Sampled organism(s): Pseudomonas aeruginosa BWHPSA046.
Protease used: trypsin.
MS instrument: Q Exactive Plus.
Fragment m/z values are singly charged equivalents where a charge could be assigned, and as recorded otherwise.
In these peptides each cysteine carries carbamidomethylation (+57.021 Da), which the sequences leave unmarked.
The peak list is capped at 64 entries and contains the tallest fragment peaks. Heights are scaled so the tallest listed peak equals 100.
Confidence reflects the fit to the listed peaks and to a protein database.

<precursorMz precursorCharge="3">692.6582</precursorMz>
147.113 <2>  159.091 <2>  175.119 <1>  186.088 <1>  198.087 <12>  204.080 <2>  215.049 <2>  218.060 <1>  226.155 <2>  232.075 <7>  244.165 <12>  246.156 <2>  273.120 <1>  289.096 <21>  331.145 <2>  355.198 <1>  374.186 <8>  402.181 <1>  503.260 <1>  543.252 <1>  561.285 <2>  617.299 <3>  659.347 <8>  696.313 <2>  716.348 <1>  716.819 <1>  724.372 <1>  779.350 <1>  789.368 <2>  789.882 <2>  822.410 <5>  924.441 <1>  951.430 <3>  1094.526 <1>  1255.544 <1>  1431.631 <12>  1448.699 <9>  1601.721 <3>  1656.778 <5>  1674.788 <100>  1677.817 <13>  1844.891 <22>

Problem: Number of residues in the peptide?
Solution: The peptide is 19 residues long.

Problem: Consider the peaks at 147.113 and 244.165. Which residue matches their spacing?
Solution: The observed gap, 97.052, agrees with the residue mass of proline (P), 97.053.

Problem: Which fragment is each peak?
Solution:
| m/z | ion |
|---|---|
| 147.113 | y1 |
| 244.165 | y2 |
| 951.430 | y8 |
| 1448.699 | y13 |
| 789.368 | y14^2 |
| 1674.788 | y15 |
| 1844.891 | y17 |
| 232.075 | b2 |
| 289.096 | b3 |
| 402.181 | b4 |
| 226.155 | y2-18 |
| 355.198 | y3-18 |
| 1656.778 | y15-18 |
| 204.080 | a2 |
| 374.186 | a4 |
| 186.088 | internal GQ |
| 218.060 | internal CG |
| 331.145 | internal CGL |

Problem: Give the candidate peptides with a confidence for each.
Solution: ACGLPEGQGVRPGTYCEPK, probability 0.99

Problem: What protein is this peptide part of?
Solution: Aconitate hydratase B (acnB, Q9I2V5), residues 392 to 410.